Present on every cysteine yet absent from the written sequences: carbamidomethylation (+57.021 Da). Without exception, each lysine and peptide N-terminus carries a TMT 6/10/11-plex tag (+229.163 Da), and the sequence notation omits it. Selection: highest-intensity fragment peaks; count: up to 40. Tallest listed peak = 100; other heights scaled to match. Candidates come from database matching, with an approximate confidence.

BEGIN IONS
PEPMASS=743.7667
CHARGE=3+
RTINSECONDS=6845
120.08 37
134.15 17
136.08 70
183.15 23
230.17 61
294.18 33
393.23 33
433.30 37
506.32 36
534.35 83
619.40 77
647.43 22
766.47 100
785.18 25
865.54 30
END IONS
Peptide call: YILFVQDYPLTITGK
ID confidence: almost certain, 99%
Chemical formula: C102[13C]8H171N19[15N]2O27 | Calculated mass: 2228.2862 Da | Mass error: -3.6 ppm | Explained intensity: 86% | Protein match: Medium-chain acyl-CoA ligase ACSF2, mitochondrial (acsf2, Q0P4F7) | Residues: 576-590 | Organism: Danio rerio | Measured neutral mass: 2228.278 Da
Annotation:
| m/z | ion |
|---|---|
| 120.08 | immonium F |
| 136.08 | immonium Y |
| 230.17 | cleaved tag |
| 393.23 | b1 |
| 433.30 | y2 |
| 506.32 | b2 |
| 534.35 | y3 |
| 619.40 | b3 |
| 647.43 | y4 |
| 766.47 | b4 |
| 865.54 | b5 |

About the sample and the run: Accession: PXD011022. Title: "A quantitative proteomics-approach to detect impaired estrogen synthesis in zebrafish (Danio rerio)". The sample comes from Danio rerio. The sample: material: liver; time: 21 days exposure. Cleavage enzyme: trypsin. Run on Q Exactive.